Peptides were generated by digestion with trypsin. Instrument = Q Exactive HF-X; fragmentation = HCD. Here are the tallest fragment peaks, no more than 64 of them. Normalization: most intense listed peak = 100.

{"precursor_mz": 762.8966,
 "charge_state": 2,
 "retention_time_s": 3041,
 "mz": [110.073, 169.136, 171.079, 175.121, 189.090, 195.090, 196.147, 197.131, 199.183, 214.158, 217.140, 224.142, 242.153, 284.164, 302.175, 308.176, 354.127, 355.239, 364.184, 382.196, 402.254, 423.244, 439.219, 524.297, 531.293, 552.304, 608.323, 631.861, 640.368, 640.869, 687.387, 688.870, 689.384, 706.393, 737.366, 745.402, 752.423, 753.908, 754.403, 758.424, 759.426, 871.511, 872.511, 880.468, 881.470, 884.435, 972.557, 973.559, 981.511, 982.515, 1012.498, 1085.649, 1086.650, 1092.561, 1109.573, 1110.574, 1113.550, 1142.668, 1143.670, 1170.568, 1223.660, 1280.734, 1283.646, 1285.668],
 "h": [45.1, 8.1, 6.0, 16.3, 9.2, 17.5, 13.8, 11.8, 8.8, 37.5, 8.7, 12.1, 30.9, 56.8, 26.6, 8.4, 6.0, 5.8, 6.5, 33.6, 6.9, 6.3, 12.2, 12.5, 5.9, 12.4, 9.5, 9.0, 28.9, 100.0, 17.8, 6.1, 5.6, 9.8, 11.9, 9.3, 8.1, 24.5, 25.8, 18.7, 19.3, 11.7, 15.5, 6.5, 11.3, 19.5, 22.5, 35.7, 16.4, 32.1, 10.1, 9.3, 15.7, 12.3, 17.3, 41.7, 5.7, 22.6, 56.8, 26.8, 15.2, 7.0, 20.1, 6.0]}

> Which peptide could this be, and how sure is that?
1. QIIGTQFETNFAR | good

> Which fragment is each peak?
- y1 +R, 175.121
- y5, 608.323
- y6 +E, 737.366
- y7 +F, 884.435
- y8 +Q, 1012.498
- y9 +T, 1113.550
- y10 +G, 1170.568
- y11 +I, 1283.646
- b2 +QI, 242.153
- b3 +I, 355.239
- b2-18, 224.142
- a2, 214.158
Probably mixed in: LMHGLTLAGVELNR, charge 2, m/z 762.43; its peaks: b3 382.196, b4 439.219, y4 531.293, b5 552.304, y6 687.387, y7 758.424, y8 871.511, y9 972.557, y10 1085.649, y11 1142.668